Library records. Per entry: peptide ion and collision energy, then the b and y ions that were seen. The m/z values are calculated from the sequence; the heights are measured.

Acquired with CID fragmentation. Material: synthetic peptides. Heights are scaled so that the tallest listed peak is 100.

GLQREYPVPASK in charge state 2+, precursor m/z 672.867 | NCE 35
234.145 : 8.0 (y2)
299.171 : 0.2 (b3)
305.182 : 2.1 (y3)
374.193 : 0.3 (b6^2)
381.213 : 0.1 (y7^2)
402.235 : 58.8 (y4)
422.719 : 2.1 (b7^2)
445.735 : 0.1 (y8^2)
455.272 : 1.2 (b4)
472.253 : 1.1 (b8^2)
501.303 : 1.6 (y5)
520.780 : 2.2 (b9^2)
523.785 : 0.4 (y9^2)
556.298 : 2.5 (b10^2)
584.315 : 4.4 (b5)
587.814 : 1.1 (y10^2)
598.356 : 9.8 (y6)
599.814 : 4.3 (b11^2)
644.356 : 0.7 (y11^2)
747.378 : 13.8 (b6)
761.419 : 3.5 (y7)
844.431 : 1.9 (b7)
890.462 : 1.6 (y8)
943.500 : 100.0 (b8)
1040.552 : 0.3 (b9)
1046.563 : 0.6 (y9)
1111.589 : 11.5 (b10)
1174.621 : 0.3 (y10)
1198.621 : 6.5 (b11)

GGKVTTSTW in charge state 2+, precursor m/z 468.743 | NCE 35
205.097 : 59.1 (y1)
222.134 : 0.2 (b5^2)
243.145 : 7.2 (b3)
306.145 : 23.3 (y2)
316.174 : 0.4 (b7^2)
342.214 : 17.6 (b4)
366.698 : 1.4 (b8^2)
393.177 : 14.7 (y3)
411.721 : 2.1 (y7^2)
440.232 : 1.3 (y8^2)
443.261 : 45.8 (b5)
494.225 : 33.9 (y4)
544.309 : 21.9 (b6)
595.272 : 17.1 (y5)
631.341 : 17.7 (b7)
694.341 : 17.1 (y6)
732.389 : 100.0 (b8)
822.436 : 2.1 (y7)

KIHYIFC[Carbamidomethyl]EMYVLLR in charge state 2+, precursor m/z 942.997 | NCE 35
288.203 : 1.2 (y2)
379.245 : 6.5 (b3)
401.287 : 5.9 (y3)
462.255 : 0.1 (y7^2)
481.749 : 0.5 (b7^2)
500.355 : 5.1 (y4)
542.270 : 8.5 (y8^2)
542.309 : 8.5 (b4)
546.271 : 0.1 (b8^2)
611.791 : 1.4 (b9^2)
655.393 : 16.7 (b5)
663.419 : 8.0 (y5)
672.346 : 1.2 (y10^2)
693.323 : 0.7 (b10^2)
753.878 : 1.5 (y11^2)
794.459 : 12.3 (y6)
799.399 : 2.6 (b12^2)
802.461 : 7.9 (b6)
822.407 : 100.0 (y12^2)
855.941 : 1.4 (b13^2)
878.949 : 21.7 (y13^2)
923.502 : 9.9 (y7)
962.492 : 2.9 (b7)
1083.533 : 30.2 (y8)
1091.534 : 4.7 (b8)
1222.575 : 4.8 (b9)
1230.601 : 90.9 (y9)
1343.685 : 61.6 (y10)
1385.638 : 5.1 (b10)
1484.707 : 7.3 (b11)
1506.748 : 46.1 (y11)
1597.791 : 3.0 (b12)
1643.807 : 6.8 (y12)
1710.875 : 4.3 (b13)
1756.891 : 0.6 (y13)

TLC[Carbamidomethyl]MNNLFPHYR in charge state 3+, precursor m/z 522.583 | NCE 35
175.119 : 0.2 (y1)
215.139 : 5.3 (b2)
238.124 : 0.6 (y3^2)
286.651 : 1.8 (y4^2)
338.182 : 0.5 (y2)
360.185 : 3.3 (y5^2)
375.170 : 1.0 (b3)
416.727 : 0.4 (y6^2)
473.748 : 0.6 (y7^2)
475.241 : 0.5 (y3)
506.210 : 0.5 (b4)
530.770 : 0.9 (y8^2)
572.294 : 10.1 (y4)
596.290 : 12.8 (y9^2)
620.253 : 0.3 (b5)
676.305 : 100.0 (y10^2)
696.315 : 0.1 (b11^2)
719.362 : 3.0 (y5)
732.847 : 1.1 (y11^2)
734.296 : 1.5 (b6)
832.446 : 0.2 (y6)
847.380 : 2.3 (b7)
946.489 : 0.1 (y7)
994.448 : 0.2 (b8)
1060.532 : 0.2 (y8)

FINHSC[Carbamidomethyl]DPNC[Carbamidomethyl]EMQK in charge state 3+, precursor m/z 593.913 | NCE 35
261.160 : 6.3 (b2)
268.131 : 0.3 (y4^2)
275.171 : 3.7 (y2)
300.150 : 1.2 (b5^2)
348.146 : 5.8 (y5^2)
375.203 : 1.1 (b3)
380.166 : 3.1 (b6^2)
405.168 : 1.6 (y6^2)
406.212 : 9.1 (y3)
437.679 : 54.0 (b7^2)
453.694 : 100.0 (y7^2)
486.206 : 7.3 (b8^2)
511.208 : 7.2 (y8^2)
512.262 : 1.9 (b4)
535.254 : 18.8 (y4)
543.227 : 26.5 (b9^2)
599.294 : 2.0 (b5)
623.242 : 14.6 (b10^2)
634.739 : 4.3 (y10^2)
687.764 : 13.3 (b11^2)
695.285 : 32.0 (y5)
703.268 : 1.7 (y11^2)
753.284 : 15.7 (b12^2)
759.324 : 8.6 (b6)
760.290 : 64.9 (y12^2)
809.328 : 18.9 (y6)
816.832 : 8.4 (y13^2)
817.313 : 44.0 (b13^2)
874.351 : 75.4 (b7)
906.381 : 35.5 (y7)
971.404 : 1.5 (b8)
1021.408 : 4.0 (y8)
1085.447 : 3.4 (b9)
1181.438 : 0.1 (y9)
1245.478 : 0.5 (b10)
1268.470 : 0.6 (y10)
1374.520 : 0.4 (b11)
1505.561 : 0.4 (b12)
1519.572 : 0.1 (y12)

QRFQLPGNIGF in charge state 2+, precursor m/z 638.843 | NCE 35
223.108 : 5.1 (y2)
285.167 : 3.8 (b2)
336.192 : 2.7 (y3)
337.193 : 1.6 (b5^2)
414.230 : 1.2 (b7^2)
432.235 : 3.1 (b3)
450.235 : 3.6 (y4)
471.251 : 12.2 (b8^2)
507.256 : 4.6 (y5)
527.793 : 78.7 (b9^2)
556.304 : 77.1 (b10^2)
560.294 : 13.7 (b4)
574.814 : 2.6 (y10^2)
604.309 : 100.0 (y6)
673.378 : 92.6 (b5)
717.393 : 12.1 (y7)
770.431 : 4.6 (b6)
827.452 : 4.3 (b7)
845.452 : 1.8 (y8)
941.495 : 9.8 (b8)
992.520 : 4.2 (y9)
1054.579 : 5.8 (b9)
1111.601 : 3.4 (b10)
1148.621 : 0.2 (y10)

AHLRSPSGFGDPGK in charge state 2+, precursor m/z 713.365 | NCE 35
204.134 : 1.1 (y2)
209.103 : 0.7 (b2)
301.187 : 42.5 (y3)
322.187 : 1.1 (b3)
339.166 : 0.6 (y7^2)
416.214 : 0.6 (y4)
431.209 : 0.3 (y9^2)
473.235 : 1.3 (y5)
477.251 : 0.6 (b9^2)
478.288 : 2.4 (b4)
563.275 : 4.0 (b11^2)
565.320 : 1.9 (b5)
609.317 : 3.1 (y12^2)
611.802 : 0.7 (b12^2)
620.304 : 1.7 (y6)
640.313 : 4.0 (b13^2)
662.373 : 1.4 (b6)
677.325 : 2.7 (y7)
677.847 : 2.7 (y13^2)
749.405 : 1.1 (b7)
764.357 : 0.3 (y8)
806.427 : 1.4 (b8)
861.410 : 2.0 (y9)
948.442 : 2.3 (y10)
953.495 : 3.9 (b9)
1010.517 : 1.7 (b10)
1104.543 : 2.2 (y11)
1125.544 : 100.0 (b11)
1217.627 : 1.6 (y12)
1222.596 : 0.3 (b12)
1279.618 : 0.9 (b13)

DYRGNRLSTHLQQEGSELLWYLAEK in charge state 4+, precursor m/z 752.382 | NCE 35
218.103 : 0.1 (b3^2)
254.793 : 0.1 (b6^3)
276.155 : 2.9 (y2)
279.098 : 0.2 (b2)
312.174 : 0.5 (y5^2)
321.498 : 0.1 (b8^3)
347.193 : 13.3 (y3)
381.686 : 0.5 (b6^2)
400.867 : 0.2 (b10^3)
405.213 : 4.0 (y6^2)
435.199 : 0.3 (b3)
438.562 : 1.3 (b11^3)
460.277 : 14.8 (y4)
461.755 : 5.7 (y7^2)
481.248 : 10.2 (b12^3)
481.744 : 10.2 (b8^2)
492.220 : 0.2 (b4)
518.297 : 1.8 (y8^2)
523.934 : 17.1 (b13^3)
532.268 : 0.9 (b9^2)
566.948 : 41.5 (b14^3)
582.819 : 0.6 (y9^2)
585.956 : 15.5 (b15^3)
600.797 : 13.0 (b10^2)
606.263 : 0.9 (b5)
614.966 : 9.9 (b16^3)
623.340 : 44.3 (y5)
626.335 : 1.5 (y10^2)
648.667 : 8.1 (y16^3)
657.339 : 8.4 (b11^2)
657.980 : 50.8 (b17^3)
682.349 : 0.1 (y17^3)
695.675 : 66.4 (b18^3)
711.360 : 0.7 (y18^3)
719.367 : 8.0 (y12^2)
721.368 : 15.0 (b12^2)
733.370 : 30.5 (b19^3)
762.364 : 0.4 (b6)
783.396 : 3.6 (y13^2)
785.398 : 12.3 (b13^2)
795.396 : 40.7 (b20^3)
809.419 : 100.0 (y6)
839.103 : 1.0 (y21^3)
847.425 : 0.7 (y14^2)
849.751 : 45.8 (b21^3)
849.919 : 45.8 (b14^2)
858.110 : 0.9 (y22^3)
875.448 : 1.1 (b7)
878.430 : 8.5 (b15^2)
903.967 : 1.0 (y15^2)
910.144 : 0.7 (y23^3)
911.124 : 24.4 (b23^3)
922.503 : 58.5 (y7)
954.139 : 19.8 (b24^3)
962.480 : 0.1 (b8)
964.498 : 0.3 (y24^3)
972.497 : 0.8 (y16^2)
986.467 : 53.0 (b17^2)
1023.021 : 0.6 (y17^2)
1035.587 : 19.7 (y8)
1043.009 : 54.4 (b18^2)
1063.528 : 0.5 (b9)
1066.537 : 0.2 (y18^2)
1099.551 : 44.7 (b19^2)
1123.079 : 0.5 (y19^2)
1164.630 : 5.9 (y9)
1192.591 : 8.4 (b20^2)
1201.129 : 0.3 (y20^2)
1251.662 : 2.9 (y10)
1258.151 : 0.1 (y21^2)
1274.122 : 6.3 (b21^2)
1286.661 : 0.2 (y22^2)
1308.683 : 7.5 (y11)
1313.671 : 0.1 (b11)
1330.664 : 0.5 (b22^2)
1364.712 : 0.1 (y23^2)
1437.726 : 1.8 (y12)
1441.729 : 0.1 (b12)
1565.785 : 0.5 (y13)
1693.843 : 0.1 (y14)

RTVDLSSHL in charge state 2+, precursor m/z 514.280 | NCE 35
258.156 : 0.4 (b2)
269.161 : 15.6 (y2)
356.193 : 7.8 (y3)
357.224 : 1.9 (b3)
380.203 : 0.3 (b7^2)
436.230 : 1.1 (y8^2)
443.225 : 6.5 (y4)
448.733 : 100.0 (b8^2)
472.251 : 61.3 (b4)
556.309 : 42.7 (y5)
585.336 : 11.9 (b5)
671.336 : 1.0 (y6)
672.367 : 15.2 (b6)
759.400 : 63.3 (b7)
770.404 : 0.9 (y7)
871.452 : 2.3 (y8)
896.458 : 5.4 (b8)

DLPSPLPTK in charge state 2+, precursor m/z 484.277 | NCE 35
147.113 : 0.1 (y1)
229.118 : 8.7 (b2)
248.160 : 0.1 (y2)
278.179 : 0.1 (y5^2)
326.171 : 0.5 (b3)
345.213 : 1.6 (y3)
370.221 : 100.0 (y7^2)
413.203 : 0.9 (b4)
426.763 : 0.5 (y8^2)
458.297 : 0.1 (y4)
510.256 : 0.1 (b5)
555.350 : 3.0 (y5)
623.340 : 1.2 (b6)
642.382 : 1.7 (y6)
720.393 : 0.1 (b7)
739.435 : 30.0 (y7)
821.440 : 0.3 (b8)

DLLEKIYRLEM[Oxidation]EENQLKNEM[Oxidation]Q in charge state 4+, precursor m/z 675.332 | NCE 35
229.118 : 3.4 (b2)
294.112 : 5.0 (y2)
300.174 : 0.8 (b5^2)
333.150 : 0.7 (y5^2)
342.202 : 1.8 (b3)
344.534 : 0.5 (b8^3)
389.692 : 2.8 (y6^2)
423.154 : 1.6 (y3)
425.243 : 0.4 (b10^3)
453.721 : 3.9 (y7^2)
471.245 : 1.8 (b4)
474.255 : 0.8 (b11^3)
510.743 : 3.9 (y8^2)
516.298 : 5.2 (b8^2)
517.269 : 3.5 (b12^3)
537.197 : 6.7 (y4)
560.283 : 9.3 (b13^3)
572.840 : 2.1 (b9^2)
575.264 : 2.0 (y9^2)
598.298 : 25.5 (b14^3)
599.340 : 11.5 (b5)
637.361 : 16.5 (b10^2)
639.785 : 14.1 (y10^2)
662.968 : 14.7 (y15^3)
665.292 : 42.4 (y5)
710.879 : 5.6 (b11^2)
712.424 : 3.6 (b6)
713.303 : 1.1 (y11^2)
721.377 : 2.9 (b17^3)
743.361 : 3.6 (y17^3)
759.391 : 18.0 (b18^3)
775.400 : 20.7 (b12^2)
777.824 : 2.1 (y12^2)
778.376 : 33.8 (y6)
786.375 : 2.0 (y18^3)
834.366 : 5.3 (y13^2)
839.921 : 70.1 (b13^2)
861.765 : 2.3 (y20^3)
875.487 : 3.6 (b7)
896.943 : 33.5 (b14^2)
906.435 : 7.0 (y7)
912.417 : 2.4 (y14^2)
960.972 : 100.0 (b15^2)
1017.514 : 36.1 (b16^2)
1020.478 : 2.1 (y8)
1031.588 : 0.2 (b8)
1050.490 : 0.4 (y16^2)
1081.562 : 4.1 (b17^2)
1114.538 : 0.5 (y17^2)
1138.583 : 1.3 (b18^2)
1144.672 : 0.5 (b9)
1149.521 : 0.2 (y9)
1203.104 : 1.4 (b19^2)
1235.601 : 0.1 (y19^2)
1273.715 : 0.1 (b10)
1276.622 : 0.1 (b20^2)
1278.563 : 0.1 (y10)
1420.750 : 0.1 (b11)

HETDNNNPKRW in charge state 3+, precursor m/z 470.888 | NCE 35
181.103 : 0.2 (y2^2)
205.097 : 3.1 (y1)
242.095 : 0.1 (b4^2)
245.150 : 0.3 (y3^2)
267.109 : 44.9 (b2)
293.677 : 24.1 (y4^2)
299.117 : 0.6 (b5^2)
350.698 : 7.3 (y5^2)
356.138 : 4.4 (b6^2)
361.198 : 22.9 (y2)
368.156 : 5.8 (b3)
407.720 : 7.4 (y6^2)
413.160 : 5.4 (b7^2)
461.686 : 3.2 (b8^2)
464.741 : 81.7 (y7^2)
483.183 : 29.7 (b4)
489.293 : 8.0 (y3)
522.255 : 10.6 (y8^2)
572.778 : 100.0 (y9^2)
586.346 : 65.4 (y4)
597.226 : 15.6 (b5)
603.784 : 7.0 (b10^2)
637.300 : 77.5 (y10^2)
700.389 : 7.7 (y5)
711.269 : 15.8 (b6)
814.432 : 1.5 (y6)
825.312 : 6.4 (b7)
922.365 : 0.2 (b8)
928.475 : 0.9 (y7)
1043.502 : 0.6 (y8)
1050.460 : 0.1 (b9)